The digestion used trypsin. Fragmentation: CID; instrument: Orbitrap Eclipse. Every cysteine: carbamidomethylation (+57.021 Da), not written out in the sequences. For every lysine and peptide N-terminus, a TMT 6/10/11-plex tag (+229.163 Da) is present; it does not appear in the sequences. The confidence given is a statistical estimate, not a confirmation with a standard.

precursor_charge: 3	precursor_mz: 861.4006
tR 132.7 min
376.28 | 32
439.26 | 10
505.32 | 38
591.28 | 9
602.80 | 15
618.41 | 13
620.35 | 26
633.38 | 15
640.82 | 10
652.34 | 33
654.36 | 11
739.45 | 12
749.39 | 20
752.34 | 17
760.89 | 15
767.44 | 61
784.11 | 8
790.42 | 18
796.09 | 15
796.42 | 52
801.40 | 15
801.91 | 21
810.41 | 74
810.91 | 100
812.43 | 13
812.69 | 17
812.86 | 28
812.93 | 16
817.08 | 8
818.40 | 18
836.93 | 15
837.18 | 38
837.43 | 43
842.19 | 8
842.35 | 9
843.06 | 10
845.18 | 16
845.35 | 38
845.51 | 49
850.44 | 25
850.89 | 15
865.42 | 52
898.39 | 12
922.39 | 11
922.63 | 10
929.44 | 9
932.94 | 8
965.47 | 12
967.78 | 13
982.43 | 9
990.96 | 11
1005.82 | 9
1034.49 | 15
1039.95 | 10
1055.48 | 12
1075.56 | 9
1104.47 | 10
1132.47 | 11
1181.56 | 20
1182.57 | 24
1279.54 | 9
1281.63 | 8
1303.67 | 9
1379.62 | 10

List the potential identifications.
S(+79.97)FHAIPIEVFS(+79.97)DTEDEK (confident, 99%)

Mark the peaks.
| m/z | ion |
|---|---|
| 376.28 | y1 |
| 439.26 | PIEV internal |
| 505.32 | y2 |
| 591.28 | y8-H3PO4²⁺ |
| 602.80 | b8²⁺ |
| 620.35 | y3 |
| 640.82 | y9-H3PO4²⁺ |
| 652.34 | b9²⁺ |
| 654.36 | b4-H3PO4 |
| 749.39 | y4 |
| 752.34 | b4 |
| 767.44 | b5-H3PO4 |
| 810.41 | y12-H3PO4²⁺ |
| 810.91 | y12-H3PO4²⁺ isotope |
| 837.43 | a5 |
| 850.44 | y5 |
| 865.42 | b5 |
| 932.94 | b14-H3PO4²⁺ |
| 965.47 | y6 |
| 1034.49 | y7-H3PO4 |
| 1075.56 | b7 |
| 1132.47 | y7 |
| 1181.56 | y8-H3PO4 |
| 1182.57 | y8-H3PO4 isotope |
| 1279.54 | y8 |
| 1303.67 | b9 |

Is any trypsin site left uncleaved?
No, none.

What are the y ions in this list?
y1, y2, y3, y4, y5, y6, y7 and y8.

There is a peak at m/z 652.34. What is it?
m/z 652.34 is labelled b9²⁺, which refers to the first 9 residues (SFHAIPIEV), charge 2+.

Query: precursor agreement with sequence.
With a calculated m/z of 861.4005, the error comes to +0.1 ppm.